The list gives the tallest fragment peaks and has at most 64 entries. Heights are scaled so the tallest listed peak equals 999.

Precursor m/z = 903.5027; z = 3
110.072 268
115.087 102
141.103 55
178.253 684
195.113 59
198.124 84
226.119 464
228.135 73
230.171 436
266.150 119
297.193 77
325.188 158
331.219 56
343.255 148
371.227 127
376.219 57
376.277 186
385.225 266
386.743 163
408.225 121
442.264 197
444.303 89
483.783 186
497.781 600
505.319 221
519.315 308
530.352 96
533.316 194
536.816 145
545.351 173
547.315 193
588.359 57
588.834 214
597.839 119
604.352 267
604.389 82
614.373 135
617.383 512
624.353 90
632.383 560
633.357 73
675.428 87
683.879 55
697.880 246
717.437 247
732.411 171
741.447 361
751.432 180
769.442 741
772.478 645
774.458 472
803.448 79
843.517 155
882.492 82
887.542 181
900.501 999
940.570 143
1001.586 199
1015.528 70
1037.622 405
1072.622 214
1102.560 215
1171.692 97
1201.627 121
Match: (tmt)-TTTALGLNAVQEAGDPPAPGIEK(tmt) (confidence 99%)
PTMs: a TMT 6/10/11-plex tag on the N-terminus and a TMT 6/10/11-plex tag on K23
Chemical formula: C113[13C]8H200N28[15N]2O39
Monoisotopic mass: 2707.4798 Da
Precursor error: +2.4 ppm
Explained intensity: 37%
Backbone bonds with an ion: 16 of 22
Species: Desulfitobacterium hafniense
Residues whose order the peaks leave open: Q11-D15, G20-I21
Peak assignments: y5 = 772.478, b6 = 774.458, int. APG = 226.119, intact tag = 230.171, y8 = 1037.622, y8^2+ = 519.315, b4 = 604.352, b5 = 717.437, y2 = 505.319, b9 = 1072.622, b8 = 1001.586, b3 = 533.316, y1 = 376.277, b7 = 887.542, y5^2+ = 386.743, y6 = 843.517, y7 = 940.570, int. PPA = 266.150, b10 = 1171.692, y4 = 675.428, b1 = 331.219

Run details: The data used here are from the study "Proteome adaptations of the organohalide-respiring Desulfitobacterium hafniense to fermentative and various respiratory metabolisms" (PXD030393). Organism(s): Desulfitobacterium hafniense DCB-2. Sample conditions: strain: DCB-2; material: cells; extract: OFF-Gel peptide fraction; fraction: 01. The peptides result from digestion with trypsin. Instrument = Orbitrap Fusion Lumos; fragmentation = HCD.